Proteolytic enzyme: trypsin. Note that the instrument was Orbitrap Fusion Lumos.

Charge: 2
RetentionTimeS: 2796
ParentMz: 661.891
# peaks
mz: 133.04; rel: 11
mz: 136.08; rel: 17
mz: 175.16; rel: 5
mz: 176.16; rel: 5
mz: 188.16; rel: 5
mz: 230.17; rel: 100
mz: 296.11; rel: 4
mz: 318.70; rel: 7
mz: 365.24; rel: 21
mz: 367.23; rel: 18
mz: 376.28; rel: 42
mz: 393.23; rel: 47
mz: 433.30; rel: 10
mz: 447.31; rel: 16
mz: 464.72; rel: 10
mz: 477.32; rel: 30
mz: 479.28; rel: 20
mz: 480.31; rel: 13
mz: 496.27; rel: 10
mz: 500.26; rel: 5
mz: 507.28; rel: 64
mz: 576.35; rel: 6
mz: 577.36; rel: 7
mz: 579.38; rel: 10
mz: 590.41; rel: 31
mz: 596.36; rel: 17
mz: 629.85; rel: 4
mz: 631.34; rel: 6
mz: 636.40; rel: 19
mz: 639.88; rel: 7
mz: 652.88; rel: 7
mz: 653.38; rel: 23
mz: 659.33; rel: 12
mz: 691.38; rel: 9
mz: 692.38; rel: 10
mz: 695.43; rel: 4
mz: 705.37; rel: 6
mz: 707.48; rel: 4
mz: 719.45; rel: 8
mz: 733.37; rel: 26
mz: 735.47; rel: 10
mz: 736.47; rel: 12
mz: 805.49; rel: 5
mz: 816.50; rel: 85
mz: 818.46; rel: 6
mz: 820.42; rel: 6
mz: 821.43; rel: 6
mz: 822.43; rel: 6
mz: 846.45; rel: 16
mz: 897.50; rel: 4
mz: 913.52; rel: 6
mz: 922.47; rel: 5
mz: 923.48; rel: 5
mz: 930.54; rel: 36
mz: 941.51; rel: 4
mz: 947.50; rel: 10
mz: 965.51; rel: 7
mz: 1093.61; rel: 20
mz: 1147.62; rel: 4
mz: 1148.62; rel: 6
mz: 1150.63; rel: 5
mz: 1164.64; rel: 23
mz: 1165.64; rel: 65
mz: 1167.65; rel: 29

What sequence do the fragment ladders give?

A neutral mass of 1321.767 Da follows from the precursor at m/z 661.891 with charge 2+.

y series | from C-terminus | start H2O + H+ (19.018):
y1 376.28: +357.26 = K(+229.16)
y2 477.32: +101.04 = T
y3 590.41: +113.09 = L/I
y4 719.45: +129.04 = E
y5 816.50: +97.05 = P
y6 930.54: +114.04 = N
From the last y ion to the whole peptide (MH+): 392.23 = Y with the terminal +229.16

b ladder from the N-terminus, baseline proton = 1.007:
b1 393.23: +392.22 = Y with the terminal +229.16
b2 507.28: +114.05 = N
b4 733.37: +226.09 = perhaps E + P (order unknown)
b5 846.45: +113.08 = L/I
b6 947.50: +101.05 = T
Last b ion to MH+ minus water: 357.26 = K(+229.16)

We match the spectrum to [TMT6plex]-YNPELTK[TMT6plex], calculated mass 1321.765 Da. The masses do not tell L from I, so that choice is not read from the ladders.

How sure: 99%
Labelled peaks: 136.08 -> immonium Y, 230.17 -> intact tag, 365.24 -> a1, 376.28 -> y1, 393.23 -> b1, 477.32 -> y2, 479.28 -> a2, 507.28 -> b2, 590.41 -> y3, 652.88 -> prec-H2O(2+), 653.38 -> prec-NH3(2+), 705.37 -> a4, 719.45 -> y4, 733.37 -> b4, 816.50 -> y5, 818.46 -> a5, 846.45 -> b5, 913.52 -> y6-NH3, 930.54 -> y6, 947.50 -> b6